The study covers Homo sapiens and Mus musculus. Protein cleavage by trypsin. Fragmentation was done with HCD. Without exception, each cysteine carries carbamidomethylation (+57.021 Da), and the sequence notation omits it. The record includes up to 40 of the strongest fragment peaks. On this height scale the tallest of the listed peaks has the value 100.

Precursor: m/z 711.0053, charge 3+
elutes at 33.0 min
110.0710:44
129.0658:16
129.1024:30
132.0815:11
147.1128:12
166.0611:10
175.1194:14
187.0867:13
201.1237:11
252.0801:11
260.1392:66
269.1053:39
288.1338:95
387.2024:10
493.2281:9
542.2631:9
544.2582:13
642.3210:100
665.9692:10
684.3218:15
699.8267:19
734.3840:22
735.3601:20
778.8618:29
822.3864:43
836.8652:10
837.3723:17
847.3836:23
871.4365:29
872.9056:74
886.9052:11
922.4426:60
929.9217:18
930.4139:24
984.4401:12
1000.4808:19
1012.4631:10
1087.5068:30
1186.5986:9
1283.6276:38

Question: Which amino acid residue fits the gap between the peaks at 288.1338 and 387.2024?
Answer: It works out to 99.0686, which fits valine (V) (residue mass 99.0684).

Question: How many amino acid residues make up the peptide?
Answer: Residue count: 21.

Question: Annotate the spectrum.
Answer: 642.32: y_13²⁺ | 288.13: b_2 | 872.91: y_18²⁺ | 260.14: a_2 | 922.44: y_19²⁺ | 110.07: immonium H | 822.39: y_17²⁺ | 1283.63: y_13 | 1087.51: y_11 | 871.44: y_9 | 778.86: y_16²⁺ | 734.38: y_8 | 735.36: y_15²⁺ | 1000.48: y_10 | 699.83: y_14²⁺ | 175.12: y_1 | 544.26: y_11²⁺ | 201.12: internal VT | 387.20: b_3 | 1186.60: y_12

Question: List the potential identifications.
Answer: TWVTSSADPVSEHGGSTSAVR - 99%